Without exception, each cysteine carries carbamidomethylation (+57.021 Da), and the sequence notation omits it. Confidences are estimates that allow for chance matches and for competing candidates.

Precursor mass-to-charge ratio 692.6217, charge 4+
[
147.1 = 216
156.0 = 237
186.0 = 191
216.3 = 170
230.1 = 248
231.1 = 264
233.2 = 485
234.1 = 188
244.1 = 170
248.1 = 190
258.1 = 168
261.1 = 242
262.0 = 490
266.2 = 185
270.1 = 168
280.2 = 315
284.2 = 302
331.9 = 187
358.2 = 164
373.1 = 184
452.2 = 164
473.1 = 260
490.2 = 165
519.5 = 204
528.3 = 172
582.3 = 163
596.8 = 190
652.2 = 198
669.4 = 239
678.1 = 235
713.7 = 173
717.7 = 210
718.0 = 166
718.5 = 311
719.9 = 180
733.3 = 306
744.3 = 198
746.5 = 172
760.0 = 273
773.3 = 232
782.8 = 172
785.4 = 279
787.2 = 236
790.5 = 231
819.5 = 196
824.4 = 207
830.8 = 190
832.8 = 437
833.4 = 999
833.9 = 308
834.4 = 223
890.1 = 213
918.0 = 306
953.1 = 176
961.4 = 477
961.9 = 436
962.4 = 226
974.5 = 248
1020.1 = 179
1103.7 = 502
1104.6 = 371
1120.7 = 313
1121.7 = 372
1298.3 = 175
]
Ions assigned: y1 = 147.1, y2 = 284.2, y5 = 582.3, y6 = 669.4, y10 = 1120.7, y13++ = 718.0, y14++ = 782.8, y15++ = 833.4, y17++ = 918.0, y18++ = 961.4, b2 = 261.1, b4 = 490.2, b7 = 733.3, y2-H2O = 266.2, b3-NH3 = 358.2, a2 = 233.2, y10-NH3 or b11 = 1103.7
Call: IFNN[Deamidated]GADLSGITEENAPLKLSKAVHK
Confidence: 85%
Competing matches: IFN[Deamidated]NGADLSGITEENAPLKLSKAVHK, probability 10%
Modified residues: deamidation on N4
Elemental formula: C122H199N33O40
Calculated mass: 2766.4552 Da
Explained intensity: 33%
Bonds covered: 13 of 25
Precursor neutral mass: 2766.458 Da
Order not fixed by the main ion series: I1-F2, N3-N4, G5-D7, G10-I11, E14-A16, P17-L20, K22-V24

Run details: Biological source: Mus musculus. Digest: trypsin. Low-resolution MS/MS; allow 0.5 m/z on fragment masses.